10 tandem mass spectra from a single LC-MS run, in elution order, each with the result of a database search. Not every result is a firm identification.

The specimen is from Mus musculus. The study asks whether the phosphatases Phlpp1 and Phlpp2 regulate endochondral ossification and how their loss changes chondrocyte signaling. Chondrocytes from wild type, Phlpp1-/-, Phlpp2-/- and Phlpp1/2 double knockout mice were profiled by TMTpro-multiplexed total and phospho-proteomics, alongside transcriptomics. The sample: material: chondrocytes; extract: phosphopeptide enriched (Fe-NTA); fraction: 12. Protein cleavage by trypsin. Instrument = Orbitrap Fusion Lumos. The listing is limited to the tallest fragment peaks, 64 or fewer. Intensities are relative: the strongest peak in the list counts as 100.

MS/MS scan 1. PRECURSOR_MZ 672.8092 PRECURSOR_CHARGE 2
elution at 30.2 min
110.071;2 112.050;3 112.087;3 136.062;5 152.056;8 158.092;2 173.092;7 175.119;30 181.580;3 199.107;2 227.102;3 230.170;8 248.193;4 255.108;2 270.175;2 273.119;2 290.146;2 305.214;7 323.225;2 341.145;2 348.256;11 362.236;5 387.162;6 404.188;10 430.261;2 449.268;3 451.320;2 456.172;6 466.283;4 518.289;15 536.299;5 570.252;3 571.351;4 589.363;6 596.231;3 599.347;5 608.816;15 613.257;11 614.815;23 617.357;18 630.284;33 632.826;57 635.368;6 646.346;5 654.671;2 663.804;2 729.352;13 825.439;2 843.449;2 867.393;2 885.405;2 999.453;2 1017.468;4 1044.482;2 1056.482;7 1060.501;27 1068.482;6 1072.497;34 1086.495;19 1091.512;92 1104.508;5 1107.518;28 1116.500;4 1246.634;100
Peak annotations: {"112.087": "Imm-R-NH3", "158.092": "y1-NH3", "175.119": "y1", "273.119": "y2-NH3", "290.146": "y2", "305.214": "intact tag", "341.145": "internal PEN", "362.236": "b1", "387.162": "y3-NH3", "404.188": "y3", "449.268": "b2", "456.172": "internal PEND", "518.289": "b3-H3PO4", "613.257": "y5-NH3", "617.357": "b4-H3PO4", "630.284": "y5", "663.804": "prec-H2O 2+", "729.352": "y6", "843.449": "b6-H3PO4", "885.405": "y8-H3PO4"}
Plausible peptides:
1. (tmtpro)-GSS(ph)VPENDR	high

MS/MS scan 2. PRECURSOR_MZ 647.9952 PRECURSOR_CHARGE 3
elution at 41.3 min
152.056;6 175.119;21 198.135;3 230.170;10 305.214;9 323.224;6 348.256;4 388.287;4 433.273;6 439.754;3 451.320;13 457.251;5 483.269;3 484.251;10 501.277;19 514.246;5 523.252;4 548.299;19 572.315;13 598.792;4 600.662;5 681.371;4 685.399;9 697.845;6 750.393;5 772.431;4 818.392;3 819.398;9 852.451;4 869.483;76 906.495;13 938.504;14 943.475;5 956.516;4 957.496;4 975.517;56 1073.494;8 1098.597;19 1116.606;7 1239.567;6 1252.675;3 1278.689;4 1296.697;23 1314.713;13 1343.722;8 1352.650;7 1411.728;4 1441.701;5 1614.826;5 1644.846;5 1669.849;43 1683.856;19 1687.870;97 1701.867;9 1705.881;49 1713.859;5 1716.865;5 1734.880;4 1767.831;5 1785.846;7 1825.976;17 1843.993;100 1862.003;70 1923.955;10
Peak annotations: {"175.119": "y1", "305.214": "intact tag", "433.273": "b1", "483.269": "y4-H2O", "484.251": "y4-NH3", "501.277": "y4", "548.299": "b2", "572.315": "y5", "685.399": "y6", "697.845": "y12 2+", "750.393": "b4", "772.431": "y7", "852.451": "y8-NH3", "869.483": "y8", "906.495": "b5", "938.504": "y9-H3PO4", "975.517": "b6-H3PO4", "1073.494": "b6", "1239.567": "b8-H2O", "1296.697": "y12-H3PO4", "1343.722": "b10-H3PO4", "1352.650": "b9-H2O", "1411.728": "y13-H3PO4", "1441.701": "b10"}
Plausible peptides:
1. (tmtpro)-QDTTRS(ph)PSLAPTQR	high

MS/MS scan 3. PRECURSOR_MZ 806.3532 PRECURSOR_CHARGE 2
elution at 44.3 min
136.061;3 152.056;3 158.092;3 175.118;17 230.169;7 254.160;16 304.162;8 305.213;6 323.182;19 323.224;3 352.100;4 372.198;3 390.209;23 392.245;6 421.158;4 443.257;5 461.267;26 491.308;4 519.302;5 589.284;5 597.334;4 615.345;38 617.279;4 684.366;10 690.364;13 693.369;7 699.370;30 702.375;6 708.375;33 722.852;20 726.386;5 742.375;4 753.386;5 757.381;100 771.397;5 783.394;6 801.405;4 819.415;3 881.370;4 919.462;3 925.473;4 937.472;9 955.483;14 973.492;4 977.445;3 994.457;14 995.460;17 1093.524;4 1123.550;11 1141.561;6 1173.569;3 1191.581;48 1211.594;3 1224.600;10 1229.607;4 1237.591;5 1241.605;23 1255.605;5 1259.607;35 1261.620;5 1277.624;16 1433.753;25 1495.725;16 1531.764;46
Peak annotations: {"158.092": "y1-NH3", "175.118": "y1", "304.162": "y2", "305.213": "intact tag", "392.245": "b1", "461.267": "b2-H3PO4", "597.334": "y5-H2O", "615.345": "y5", "684.366": "y6-H3PO4", "771.397": "y7-H3PO4", "955.483": "y9-H3PO4"}
Plausible peptides:
1. (tmtpro)-SS(ph)PSSS(ph)PTLER	low
2. (tmtpro)-SS(ph)PSS(ph)SPTLER	low

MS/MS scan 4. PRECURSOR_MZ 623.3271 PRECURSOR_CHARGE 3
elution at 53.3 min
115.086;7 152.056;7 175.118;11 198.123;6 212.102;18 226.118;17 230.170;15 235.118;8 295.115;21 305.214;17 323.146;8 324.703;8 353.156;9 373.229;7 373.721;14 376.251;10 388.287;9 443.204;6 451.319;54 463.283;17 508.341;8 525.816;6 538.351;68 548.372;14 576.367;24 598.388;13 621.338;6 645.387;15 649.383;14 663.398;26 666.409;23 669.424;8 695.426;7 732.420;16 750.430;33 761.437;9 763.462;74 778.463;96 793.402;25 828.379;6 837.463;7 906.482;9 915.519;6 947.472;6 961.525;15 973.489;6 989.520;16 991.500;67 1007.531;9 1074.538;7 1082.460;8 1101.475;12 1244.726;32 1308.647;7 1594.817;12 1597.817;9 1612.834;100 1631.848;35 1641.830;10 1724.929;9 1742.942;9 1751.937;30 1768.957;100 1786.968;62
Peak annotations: {"305.214": "intact tag", "324.703": "y3-H2O 2+", "373.229": "y4-H2O 2+", "373.721": "y4-NH3 2+", "376.251": "b1", "451.319": "y1", "463.283": "b2", "538.351": "y2", "548.372": "a3", "576.367": "b3", "645.387": "b4-H2O", "649.383": "y3-NH3", "663.398": "b4", "666.409": "y3", "732.420": "b5-H2O", "750.430": "b5", "763.462": "y4", "837.463": "b6", "906.482": "b7-H3PO4", "1007.531": "b8-H3PO4"}
Plausible peptides:
1. (tmtpro)-ASLSSSS(ph)TPQSK(tmtpro)	low
2. (tmtpro)-ASLSSSST(ph)PQSK(tmtpro)	low

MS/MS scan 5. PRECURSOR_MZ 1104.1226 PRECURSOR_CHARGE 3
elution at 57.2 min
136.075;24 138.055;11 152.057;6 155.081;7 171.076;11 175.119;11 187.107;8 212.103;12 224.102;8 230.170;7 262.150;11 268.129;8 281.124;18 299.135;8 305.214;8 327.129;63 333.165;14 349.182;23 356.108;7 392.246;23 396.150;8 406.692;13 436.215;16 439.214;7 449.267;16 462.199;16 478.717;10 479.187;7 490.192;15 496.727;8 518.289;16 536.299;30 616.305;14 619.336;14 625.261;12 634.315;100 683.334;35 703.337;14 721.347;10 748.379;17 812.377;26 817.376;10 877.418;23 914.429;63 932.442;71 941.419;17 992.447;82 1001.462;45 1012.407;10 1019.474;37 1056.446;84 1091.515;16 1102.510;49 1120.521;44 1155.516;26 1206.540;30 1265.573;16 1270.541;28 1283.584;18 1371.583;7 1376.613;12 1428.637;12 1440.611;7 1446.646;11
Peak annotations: {"136.075": "Imm-Y", "155.081": "internal PG", "175.119": "y1", "212.103": "internal PN", "262.150": "y2", "281.124": "internal SPN-H2O", "299.135": "internal SPN", "305.214": "intact tag", "327.129": "internal PGGD", "349.182": "y3", "392.246": "b1", "436.215": "y4", "449.267": "b2", "490.192": "internal PGGDY", "518.289": "b3-H2O", "536.299": "b3", "616.305": "y6-H2O", "619.336": "b4-CH4SO", "634.315": "y6", "683.334": "b4", "703.337": "y7-H3PO4", "748.379": "b5-CH4SO", "812.377": "b5", "817.376": "y8-H3PO4", "877.418": "b6-CH4SO", "914.429": "y9-H3PO4", "941.419": "b6", "992.447": "b7-CH4SO", "1001.462": "y10-H3PO4", "1012.407": "y9", "1056.446": "b7", "1091.515": "b8-CH4SO", "1102.510": "y11-H3PO4", "1155.516": "b8", "1206.540": "b9-CH4SO", "1265.573": "y12-H3PO4", "1270.541": "b9", "1371.583": "b10", "1428.637": "y13-H3PO4", "1440.611": "b11-H2O"}
Plausible peptides:
1. (tmtpro)-SGSM(ox)EEDVDTSPGGDYYTSPNS(ph)PTSSSR	low
2. (tmtpro)-SGSM(ox)EEDVDTS(ph)PGGDYYTSPNSPTSSSR	low

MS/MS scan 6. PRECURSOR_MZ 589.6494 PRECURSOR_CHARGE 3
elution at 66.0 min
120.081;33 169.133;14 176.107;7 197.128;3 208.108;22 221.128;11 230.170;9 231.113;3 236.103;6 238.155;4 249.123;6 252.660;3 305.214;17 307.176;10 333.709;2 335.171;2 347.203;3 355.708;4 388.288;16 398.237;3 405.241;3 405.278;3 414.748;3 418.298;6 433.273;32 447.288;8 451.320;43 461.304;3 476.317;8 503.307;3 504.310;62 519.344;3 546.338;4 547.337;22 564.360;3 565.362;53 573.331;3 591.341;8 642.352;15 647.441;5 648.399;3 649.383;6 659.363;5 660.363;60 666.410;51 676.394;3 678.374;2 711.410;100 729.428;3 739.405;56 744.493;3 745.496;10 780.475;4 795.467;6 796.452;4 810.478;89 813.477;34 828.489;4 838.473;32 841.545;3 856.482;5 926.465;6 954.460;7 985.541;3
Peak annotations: {"120.081": "Imm-F", "169.133": "internal PV-CO", "197.128": "internal PV", "221.128": "internal FT-CO", "231.113": "internal FT-H2O", "249.123": "internal FT", "305.214": "intact tag", "333.709": "y3 2+", "398.237": "y4-H2O 2+", "405.278": "a1", "433.273": "b1", "451.320": "y1", "476.317": "a2", "504.310": "b2", "565.362": "y2", "573.331": "b3-H2O", "591.341": "b3", "648.399": "y3-H2O", "649.383": "y3-NH3", "660.363": "b4-H3PO4", "666.410": "y3", "795.467": "y4-H2O", "796.452": "y4-NH3", "813.477": "y4", "856.482": "b6-H3PO4", "926.465": "a6", "954.460": "b6"}
Plausible peptides:
1. (tmtpro)-QASS(ph)PVFTNK(tmtpro)	high

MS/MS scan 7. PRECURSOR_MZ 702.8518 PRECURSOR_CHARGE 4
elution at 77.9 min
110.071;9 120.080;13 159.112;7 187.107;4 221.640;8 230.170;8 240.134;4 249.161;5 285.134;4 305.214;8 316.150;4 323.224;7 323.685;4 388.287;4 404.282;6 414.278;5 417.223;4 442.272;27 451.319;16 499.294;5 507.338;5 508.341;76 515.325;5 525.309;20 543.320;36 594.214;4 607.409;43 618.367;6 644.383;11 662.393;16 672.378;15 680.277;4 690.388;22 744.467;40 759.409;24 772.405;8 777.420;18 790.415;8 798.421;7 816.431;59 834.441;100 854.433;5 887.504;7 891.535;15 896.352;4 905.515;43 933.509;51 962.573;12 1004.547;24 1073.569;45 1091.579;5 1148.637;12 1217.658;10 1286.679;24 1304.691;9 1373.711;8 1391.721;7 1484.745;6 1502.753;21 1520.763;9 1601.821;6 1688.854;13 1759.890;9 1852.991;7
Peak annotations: {"110.071": "Imm-H", "120.080": "Imm-F", "159.112": "internal SV-CO", "187.107": "internal SV", "221.640": "b1 2+", "285.134": "internal FH", "305.214": "intact tag", "316.150": "internal SVE", "414.278": "a1", "442.272": "b1", "451.319": "y1", "508.341": "y2", "515.325": "a2", "525.309": "b2-H2O", "543.320": "b2", "607.409": "y3", "662.393": "a3", "672.378": "b3-H2O", "690.388": "b3", "744.467": "y4", "759.409": "b4-H2O", "777.420": "b4", "816.431": "b5-H2O", "834.441": "b5", "891.535": "y5", "905.515": "a6", "933.509": "b6", "962.573": "y6", "1004.547": "b7", "1073.569": "b8-H2O", "1091.579": "b8", "1148.637": "y8", "1217.658": "y9-H3PO4", "1304.691": "y10-H3PO4", "1391.721": "y11-H3PO4", "1520.763": "y12-H3PO4"}
Plausible peptides:
1. (tmtpro)-HTFSGVASVESSS(ph)GEAFHVGK(tmtpro)	medium
2. (tmtpro)-HTFSGVASVESS(ph)SGEAFHVGK(tmtpro)	very low
3. (tmtpro)-HTFSGVASVES(ph)SSGEAFHVGK(tmtpro)	very low

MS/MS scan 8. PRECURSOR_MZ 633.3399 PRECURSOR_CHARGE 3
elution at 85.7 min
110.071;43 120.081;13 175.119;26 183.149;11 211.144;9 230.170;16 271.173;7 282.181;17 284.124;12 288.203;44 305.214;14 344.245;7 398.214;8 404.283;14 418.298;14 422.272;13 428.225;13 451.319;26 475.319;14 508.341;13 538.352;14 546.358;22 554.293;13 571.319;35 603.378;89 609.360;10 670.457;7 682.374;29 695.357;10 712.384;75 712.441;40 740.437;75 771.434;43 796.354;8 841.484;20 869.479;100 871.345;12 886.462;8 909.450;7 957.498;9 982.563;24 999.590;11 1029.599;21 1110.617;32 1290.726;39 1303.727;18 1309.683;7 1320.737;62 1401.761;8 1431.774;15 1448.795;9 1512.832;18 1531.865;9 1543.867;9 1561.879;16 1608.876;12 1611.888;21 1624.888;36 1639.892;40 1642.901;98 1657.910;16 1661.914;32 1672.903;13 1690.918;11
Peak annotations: {"175.119": "y1", "271.173": "y2-NH3", "288.203": "y2", "305.214": "intact tag", "344.245": "b3 2+", "418.298": "b1", "422.272": "b5-H3PO4 2+", "554.293": "y5-NH3", "571.319": "y5", "670.457": "b3-NH3", "771.434": "y7", "886.462": "y8", "957.498": "y9", "1029.599": "b7-H3PO4", "1309.683": "b9-H2O", "1512.832": "b12-H3PO4"}
Plausible peptides:
1. (tmtpro)-LLRSS(ph)ADSLPGELR	medium
2. (tmtpro)-LLRS(ph)SADSLPGELR	very low

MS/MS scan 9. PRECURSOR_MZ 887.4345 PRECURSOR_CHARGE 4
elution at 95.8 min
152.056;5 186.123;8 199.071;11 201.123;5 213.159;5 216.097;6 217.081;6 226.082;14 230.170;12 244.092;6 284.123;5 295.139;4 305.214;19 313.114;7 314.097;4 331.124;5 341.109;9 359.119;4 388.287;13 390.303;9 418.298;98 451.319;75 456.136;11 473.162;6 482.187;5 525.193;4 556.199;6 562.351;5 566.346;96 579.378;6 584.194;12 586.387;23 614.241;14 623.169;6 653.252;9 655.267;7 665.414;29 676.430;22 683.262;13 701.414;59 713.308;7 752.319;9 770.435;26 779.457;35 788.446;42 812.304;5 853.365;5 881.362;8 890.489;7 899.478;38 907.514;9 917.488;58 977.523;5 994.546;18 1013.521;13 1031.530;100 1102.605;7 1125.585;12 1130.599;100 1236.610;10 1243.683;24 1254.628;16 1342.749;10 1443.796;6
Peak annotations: {"199.071": "internal SE-H2O", "201.123": "internal VT", "213.159": "internal VL", "216.097": "internal SQ", "217.081": "internal SE", "226.082": "internal EN-H2O", "244.092": "internal EN", "284.123": "internal PAD", "305.214": "intact tag", "313.114": "internal SEN-H2O", "331.124": "internal SEN", "359.119": "internal QDD", "390.303": "a1", "418.298": "b1", "451.319": "y1", "566.346": "y2", "586.387": "b3", "614.241": "internal PADSEN", "623.169": "internal PS(ph)QDD", "665.414": "y3", "701.414": "b4", "770.435": "b5-H2O", "779.457": "y4", "788.446": "b5", "890.489": "y5-NH3", "899.478": "b6-H2O", "907.514": "y5", "917.488": "b6", "977.523": "y6-NH3", "994.546": "y6", "1013.521": "b7-H2O", "1031.530": "b7", "1102.605": "a8", "1125.585": "y7", "1130.599": "b8", "1236.610": "y8-H2O", "1243.683": "b9", "1254.628": "y8", "1342.749": "b10", "1443.796": "b11"}
Plausible peptides:
1. (tmtpro)-LPADSENVLVTPS(ph)QDDQVEMSQNVDK(tmtpro)	medium
2. (tmtpro)-LPADSENVLVT(ph)PSQDDQVEMSQNVDK(tmtpro)	very low

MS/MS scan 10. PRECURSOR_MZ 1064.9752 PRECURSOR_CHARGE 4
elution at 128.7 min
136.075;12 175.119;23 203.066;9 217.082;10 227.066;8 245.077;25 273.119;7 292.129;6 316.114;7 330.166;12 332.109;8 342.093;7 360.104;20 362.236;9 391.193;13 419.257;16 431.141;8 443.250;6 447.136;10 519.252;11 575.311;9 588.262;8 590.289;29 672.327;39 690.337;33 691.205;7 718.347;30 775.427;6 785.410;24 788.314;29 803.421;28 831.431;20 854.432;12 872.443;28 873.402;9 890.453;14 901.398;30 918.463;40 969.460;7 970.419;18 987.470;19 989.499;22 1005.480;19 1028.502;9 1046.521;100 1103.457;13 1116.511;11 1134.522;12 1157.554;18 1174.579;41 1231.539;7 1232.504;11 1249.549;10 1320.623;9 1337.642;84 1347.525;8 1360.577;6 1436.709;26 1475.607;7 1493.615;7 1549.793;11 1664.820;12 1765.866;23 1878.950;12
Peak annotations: {"136.075": "Imm-Y", "175.119": "y1", "203.066": "internal SD", "217.082": "internal TD", "227.066": "internal DE-H2O", "245.077": "internal DE", "273.119": "y2-NH3", "292.129": "internal YQ", "316.114": "internal EDA", "330.166": "internal ITD", "332.109": "internal SDE", "342.093": "internal DED-H2O", "360.104": "internal DED", "362.236": "b1", "391.193": "y3", "419.257": "b2", "431.141": "internal DEDA", "443.250": "internal IITD", "447.136": "internal SDED", "519.252": "y4", "575.311": "b4-H3PO4", "590.289": "y5", "690.337": "b5-H3PO4", "718.347": "y6", "788.314": "b5", "803.421": "b6-H3PO4", "831.431": "y7", "873.402": "a6", "890.453": "b7-H3PO4", "901.398": "b6", "918.463": "y8", "970.419": "b7-H2O", "989.499": "y9", "1005.480": "b8-H3PO4", "1028.502": "y10-H2O", "1046.521": "y10", "1103.457": "b8", "1134.522": "b9-H3PO4", "1157.554": "y11-NH3", "1174.579": "y11", "1232.504": "b9", "1249.549": "b10-H3PO4", "1320.623": "y12-NH3", "1337.642": "y12", "1347.525": "b10", "1436.709": "y13", "1493.615": "b12-H3PO4", "1549.793": "y14", "1664.820": "y15", "1765.866": "y16", "1878.950": "y17"}
Plausible peptides:
1. (tmtpro)-GGS(ph)SDLSDEDEDAEDSSANIITDLVYQGASLQAQTDR	low
2. (tmtpro)-GGSS(ph)DLSDEDEDAEDSSANIITDLVYQGASLQAQTDR	low